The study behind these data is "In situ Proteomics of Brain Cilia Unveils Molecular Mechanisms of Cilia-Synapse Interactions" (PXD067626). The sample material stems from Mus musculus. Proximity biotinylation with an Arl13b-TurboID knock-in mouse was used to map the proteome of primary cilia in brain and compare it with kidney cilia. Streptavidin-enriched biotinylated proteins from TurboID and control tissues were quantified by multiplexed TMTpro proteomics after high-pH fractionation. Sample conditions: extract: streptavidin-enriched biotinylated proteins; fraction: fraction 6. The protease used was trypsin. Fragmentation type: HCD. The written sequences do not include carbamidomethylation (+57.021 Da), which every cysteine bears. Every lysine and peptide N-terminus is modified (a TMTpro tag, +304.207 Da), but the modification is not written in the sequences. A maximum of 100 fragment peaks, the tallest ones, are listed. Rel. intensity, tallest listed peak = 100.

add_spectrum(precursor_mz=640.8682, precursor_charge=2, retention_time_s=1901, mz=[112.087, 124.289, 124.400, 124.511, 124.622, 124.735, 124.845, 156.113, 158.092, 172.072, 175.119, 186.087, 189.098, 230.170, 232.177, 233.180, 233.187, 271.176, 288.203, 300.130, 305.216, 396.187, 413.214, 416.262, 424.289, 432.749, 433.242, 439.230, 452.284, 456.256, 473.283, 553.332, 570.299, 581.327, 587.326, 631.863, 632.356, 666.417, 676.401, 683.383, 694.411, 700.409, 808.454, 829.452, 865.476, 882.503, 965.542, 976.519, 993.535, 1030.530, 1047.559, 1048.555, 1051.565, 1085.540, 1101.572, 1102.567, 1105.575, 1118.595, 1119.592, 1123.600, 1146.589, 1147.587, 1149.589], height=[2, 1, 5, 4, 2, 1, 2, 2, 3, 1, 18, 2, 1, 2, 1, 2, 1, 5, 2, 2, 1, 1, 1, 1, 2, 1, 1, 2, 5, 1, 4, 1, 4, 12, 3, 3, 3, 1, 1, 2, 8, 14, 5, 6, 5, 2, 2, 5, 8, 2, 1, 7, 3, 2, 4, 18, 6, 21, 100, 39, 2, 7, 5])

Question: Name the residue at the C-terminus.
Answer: R, that is, arginine.

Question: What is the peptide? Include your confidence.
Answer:
1. FELNGQLR (99%)

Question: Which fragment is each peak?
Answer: [(175.119, "y1"), (288.203, "y2"), (416.262, "y3"), (473.283, "y4"), (587.326, "y5"), (700.409, "y6"), (829.452, "y7"), (452.284, "b1"), (581.327, "b2"), (694.411, "b3"), (808.454, "b4"), (865.476, "b5"), (993.535, "b6"), (158.092, "y1-NH3"), (271.176, "y2-NH3"), (456.256, "y4-NH3"), (570.299, "y5-NH3"), (683.383, "y6-NH3"), (676.401, "b3-H2O"), (424.289, "a1"), (553.332, "a2"), (666.417, "a3"), (965.542, "a6"), (631.863, "p-H2O++"), (632.356, "p-NH3++"), (300.130, "int NGQ"), (413.214, "int LNGQ"), (112.087, "R-NH3 immonium"), (305.216, "whole tag")]

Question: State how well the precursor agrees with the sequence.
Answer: Compared with the calculated m/z (640.8677), the error amounts to +0.7 ppm.

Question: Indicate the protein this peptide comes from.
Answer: Pyruvate carboxylase, mitochondrial (Pc, Q05920), residues 1078 to 1085; number of other genes with the same peptide: 1.

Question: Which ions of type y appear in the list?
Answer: y1, y2, y3, y4, y5, y6 and y7.

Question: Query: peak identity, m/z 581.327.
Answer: m/z 581.327 = b2; the first 2 residues (FE), charge 1+.